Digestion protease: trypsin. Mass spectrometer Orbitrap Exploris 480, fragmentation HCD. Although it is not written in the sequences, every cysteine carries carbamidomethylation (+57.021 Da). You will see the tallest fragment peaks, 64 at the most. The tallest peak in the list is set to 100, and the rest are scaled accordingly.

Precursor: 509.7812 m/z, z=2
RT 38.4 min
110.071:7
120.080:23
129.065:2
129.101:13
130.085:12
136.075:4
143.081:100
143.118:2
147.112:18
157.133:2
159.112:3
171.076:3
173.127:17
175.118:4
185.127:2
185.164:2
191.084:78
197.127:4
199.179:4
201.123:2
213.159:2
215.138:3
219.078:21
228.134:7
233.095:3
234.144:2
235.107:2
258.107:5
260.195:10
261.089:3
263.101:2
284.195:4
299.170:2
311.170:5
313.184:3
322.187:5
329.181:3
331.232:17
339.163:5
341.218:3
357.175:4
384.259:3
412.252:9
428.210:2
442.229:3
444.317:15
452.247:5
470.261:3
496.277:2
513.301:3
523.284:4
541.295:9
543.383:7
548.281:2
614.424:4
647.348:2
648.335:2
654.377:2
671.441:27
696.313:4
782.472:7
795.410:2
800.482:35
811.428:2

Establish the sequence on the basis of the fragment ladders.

At charge 2+, a precursor m/z of 509.7812 gives a neutral mass of 1017.548 Da.

The y series is read from the C-terminus and starts from water plus a proton (19.018):
y1 147.112: +128.094 = K
y2 260.195: +113.083 = L/I
y3 331.232: +71.037 = A
y4 444.317: +113.085 = L/I
y5 543.383: +99.066 = V
y6 614.424: +71.041 = A
y7 671.441: +57.017 = G
y8 800.482: +129.041 = E
Mass difference, last y ion to MH+: 218.07 = a mass that would fit A + M(+15.99), or M + S

These singly charged ions give only part of the sequence: {218.07}EGAVLALK. Each L may be isoleucine.

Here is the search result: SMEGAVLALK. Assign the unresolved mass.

218.07 Da is SM, whose residues add up to 218.073.
Calculated mass 1017.553 Da; observed 1017.548 Da.

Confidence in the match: 0.99
Peak identities: 191.08 a2; 800.48 y8; 671.44 y7; 219.08 b2; 147.11 y1; 331.23 y3; 444.32 y4; 129.10 y1-18; 130.09 y1-17; 260.20 y2; 543.38 y5; 782.47 y8-18; 228.13 internal GAV; 258.11 internal EGA; 284.20 internal AVL; 357.18 internal EGAV; 614.42 y6; 233.10 internal ME-28; 261.09 internal ME; 341.22 internal GAVL; 185.13 internal LA; 129.07 internal GA; 157.13 internal LA-28; 185.16 internal VL-28; 213.16 internal VL